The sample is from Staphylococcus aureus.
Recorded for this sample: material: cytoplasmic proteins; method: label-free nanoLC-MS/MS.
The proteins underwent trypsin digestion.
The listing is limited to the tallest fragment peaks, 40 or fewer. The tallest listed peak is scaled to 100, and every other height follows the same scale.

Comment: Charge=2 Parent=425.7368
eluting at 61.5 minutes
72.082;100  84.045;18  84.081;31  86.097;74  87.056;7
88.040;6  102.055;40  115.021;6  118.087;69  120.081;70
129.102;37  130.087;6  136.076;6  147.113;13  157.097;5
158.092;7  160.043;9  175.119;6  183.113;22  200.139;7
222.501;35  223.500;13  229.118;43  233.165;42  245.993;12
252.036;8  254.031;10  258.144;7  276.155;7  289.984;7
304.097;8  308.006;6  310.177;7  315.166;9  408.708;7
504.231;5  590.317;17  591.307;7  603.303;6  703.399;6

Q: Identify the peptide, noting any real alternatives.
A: FINSLEK
Confidence: very strong, 98%

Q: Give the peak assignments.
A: immonium E-H2O = 84.045 | immonium K-NH3 = 84.081 | immonium L/I = 86.097 | immonium N = 87.056 | immonium E = 102.055 | immonium F = 120.081 | y1-H2O = 129.102 | y1-NH3 = 130.087 | y1 = 147.113 | a2 = 233.165 | y2-H2O = 258.144 | y2 = 276.155 | int. INS = 315.166 | y5 = 590.317 | y6 = 703.399

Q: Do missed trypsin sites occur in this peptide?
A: The peptide contains none.

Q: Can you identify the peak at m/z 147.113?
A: m/z 147.113 is due to y1, that is, the last residue (K), charge 1+.

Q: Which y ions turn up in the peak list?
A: y1, y2, y5 and y6.